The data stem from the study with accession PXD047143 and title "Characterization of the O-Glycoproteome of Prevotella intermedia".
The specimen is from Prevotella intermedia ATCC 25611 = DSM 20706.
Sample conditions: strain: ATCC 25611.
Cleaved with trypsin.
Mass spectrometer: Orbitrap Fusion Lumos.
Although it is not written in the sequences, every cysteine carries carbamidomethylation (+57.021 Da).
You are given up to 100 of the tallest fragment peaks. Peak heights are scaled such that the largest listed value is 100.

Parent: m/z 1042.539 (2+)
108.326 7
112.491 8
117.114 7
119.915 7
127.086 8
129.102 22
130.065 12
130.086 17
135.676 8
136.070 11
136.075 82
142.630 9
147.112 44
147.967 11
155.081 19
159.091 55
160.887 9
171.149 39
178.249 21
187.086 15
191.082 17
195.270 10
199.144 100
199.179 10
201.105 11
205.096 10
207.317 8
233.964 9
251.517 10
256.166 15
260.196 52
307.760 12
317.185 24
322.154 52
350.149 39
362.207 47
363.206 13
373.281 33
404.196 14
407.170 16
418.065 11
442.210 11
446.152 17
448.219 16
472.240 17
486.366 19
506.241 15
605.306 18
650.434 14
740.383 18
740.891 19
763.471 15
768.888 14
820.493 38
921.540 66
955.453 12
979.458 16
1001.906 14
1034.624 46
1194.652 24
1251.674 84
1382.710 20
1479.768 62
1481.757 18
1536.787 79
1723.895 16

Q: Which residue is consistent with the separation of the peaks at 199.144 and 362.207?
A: Difference 163.063, in line with tyrosine (Y) (residue mass 163.063).

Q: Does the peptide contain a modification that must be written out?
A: Nope.

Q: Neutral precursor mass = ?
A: A neutral mass of 2083.063 Da follows from (m/z − 1.00728) × 2.

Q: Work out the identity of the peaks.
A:
147.112 y(1)+
260.196 y(2)+
373.281 y(3)+
486.366 y(4)+
763.471 y(6)+
820.493 y(7)+
921.540 y(8)+
1034.624 y(9)+
1194.652 y(10)+
1251.674 y(11)+
1382.710 y(12)+
1479.768 y(13)+
740.383 y(13)++
1536.787 y(14)+
199.144 b(2)+
362.207 b(3)+
605.306 b(5)+
129.102 y(1)-H2O+
130.086 y(1)-NH3+
171.149 a(2)+
127.086 internal-GP-CO
155.081 internal-GP
322.154 internal-YW-CO
350.149 internal-YW
407.170 internal-YWG
446.152 internal-PMGC
448.219 internal-GNYL
506.241 internal-VYWG
136.075 Imm-Y
159.091 Imm-W
740.891 y(13)++ isotope

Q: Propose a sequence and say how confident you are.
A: VVYWGPMGCLTGNYLILK (99%)